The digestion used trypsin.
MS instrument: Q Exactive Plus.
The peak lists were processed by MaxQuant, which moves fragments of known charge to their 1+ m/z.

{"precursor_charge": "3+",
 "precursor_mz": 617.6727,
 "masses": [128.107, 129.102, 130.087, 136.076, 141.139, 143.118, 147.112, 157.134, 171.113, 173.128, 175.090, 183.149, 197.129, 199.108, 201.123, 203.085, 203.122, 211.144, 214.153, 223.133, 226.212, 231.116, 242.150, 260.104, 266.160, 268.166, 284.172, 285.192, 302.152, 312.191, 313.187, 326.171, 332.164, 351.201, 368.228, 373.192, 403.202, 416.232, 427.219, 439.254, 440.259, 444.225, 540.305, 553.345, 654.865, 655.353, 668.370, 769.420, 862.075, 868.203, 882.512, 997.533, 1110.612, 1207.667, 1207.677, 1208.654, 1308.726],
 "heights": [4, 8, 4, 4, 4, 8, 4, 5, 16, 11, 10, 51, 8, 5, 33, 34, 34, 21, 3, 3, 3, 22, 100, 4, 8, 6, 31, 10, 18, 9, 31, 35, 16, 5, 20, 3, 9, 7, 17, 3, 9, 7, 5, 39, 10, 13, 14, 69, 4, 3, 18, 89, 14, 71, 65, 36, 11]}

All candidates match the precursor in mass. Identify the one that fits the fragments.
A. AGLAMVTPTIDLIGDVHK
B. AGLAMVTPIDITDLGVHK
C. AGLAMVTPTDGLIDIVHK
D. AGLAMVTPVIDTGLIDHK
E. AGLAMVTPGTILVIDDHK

Answer: B (AGLAMVTPIDITDLGVHK).

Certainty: firm, 99%
Fragment assignments: 129.10 y1-H2O, 130.09 y1-NH3, 143.12 int GL-CO, 147.11 y1, 171.11 int GL, 173.13 int VT-CO, 175.09 int AM-CO, 183.15 int PI-CO, 199.11 int TP, 201.12 int VT, 203.09 int AM, 203.12 int MV-CO, 211.14 int PI, 214.15 a3, 231.12 int MV, 242.15 b3, 266.16 y2-H2O, 284.17 y2, 285.19 a4, 302.15 int AMV, 312.19 int TPI, 313.19 b4, 326.17 y6-NH3++, 332.16 int MVT, 373.19 int GLAM, 403.20 int AMVT, 416.23 a5, 427.22 int TPID, 439.25 int PIDI, 440.26 y4, 444.23 b5, 540.31 int PIDIT, 553.35 y5, 654.87 y12++, 668.37 y6, 769.42 y7, 882.51 y8, 997.53 y9, 1110.61 y10, 1207.67 y11, 1308.73 y12